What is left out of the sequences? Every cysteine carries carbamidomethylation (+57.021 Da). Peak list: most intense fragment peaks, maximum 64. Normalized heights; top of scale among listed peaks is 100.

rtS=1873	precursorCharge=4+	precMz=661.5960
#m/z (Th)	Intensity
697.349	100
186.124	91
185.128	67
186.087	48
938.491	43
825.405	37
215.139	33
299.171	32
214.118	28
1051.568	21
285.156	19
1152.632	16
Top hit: IANVFTNAFRYGHTLIQPFMFR
Assignment confidence: very likely
Could also be: -
Modifications: none
Precursor mass error: -1.2 ppm
Protein: Myeloperoxidase (MPO, P05164)
Order not shown by the fragments: I1-A2, V4-H13, P18-R22
Explained peaks: 185.128 b2, 186.087 internal AN, 186.124 internal NV-CO, 214.118 internal NV, 215.139 internal TL, 285.156 internal ANV, 299.171 b3, 697.349 y5, 825.405 y6, 938.491 y7, 1051.568 y8, 1152.632 y9

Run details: The analysed material came from Homo sapiens. Neutrophils in RPMI with 2% AB serum stimulated 4 h; NETs released by micrococcal nuclease, captured on Strataclean beads, on-bead trypsin digestion; nanoLC C18 1 h gradient, Q Exactive HF positive DDA top-10 HCD, label-free quantification. Experimental condition: material: neutrophil extracellular trap proteins (nuclease-released); treatment: PMA (phorbol 12-myristate 13-acetate); dose: 50 nM; time: 4 h stimulation; medium: RPMI 1640 with 2% human AB serum. The peptides come from proteins digested with trypsin.